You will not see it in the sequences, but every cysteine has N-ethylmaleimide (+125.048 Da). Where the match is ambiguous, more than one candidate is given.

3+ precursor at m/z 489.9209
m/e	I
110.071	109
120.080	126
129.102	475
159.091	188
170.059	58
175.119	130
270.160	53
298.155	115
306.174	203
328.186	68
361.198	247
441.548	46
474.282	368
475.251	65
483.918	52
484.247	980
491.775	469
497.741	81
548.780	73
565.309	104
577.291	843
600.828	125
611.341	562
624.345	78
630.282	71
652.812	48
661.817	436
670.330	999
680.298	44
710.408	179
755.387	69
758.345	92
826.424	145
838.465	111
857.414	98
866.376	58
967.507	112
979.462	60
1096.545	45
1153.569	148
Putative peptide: KWGEEQVHIWR
Confidence: confident
Modified residues: none; Calculated mass: 1466.7419 Da; Error: -0.7 ppm; Explained intensity: 76%; Backbone bonds with an ion: 10 of 10; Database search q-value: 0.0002; Neutral mass: 1466.741 Da
Peak labels: 670.330 y10^2, 484.247 prec-NH3^3, 577.291 y9^2, 611.341 y4, 661.817 y10-NH3^2, 474.282 y3, 361.198 y2, 306.174 y4^2, 159.091 W immonium, 710.408 y5, 1153.569 y9, 175.119 y1, 298.155 b2-NH3, 967.507 y7, 838.465 y6, 110.071 H immonium, 857.414 b7, 758.345 b6, 497.741 b8^2, 548.780 y8^2, 630.282 b5, 475.251 y7-H2O^2, 483.918 prec-H2O^3, 1096.545 y8

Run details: The study covers Yarrowia lipolytica and Rhodotorula toruloides. The sample: strain: IFO0880; material: cells; method: label-free data-dependent acquisition, Orbitrap Fusion Lumos. Digestion protease: trypsin. MS2 fragmentation method: HCD.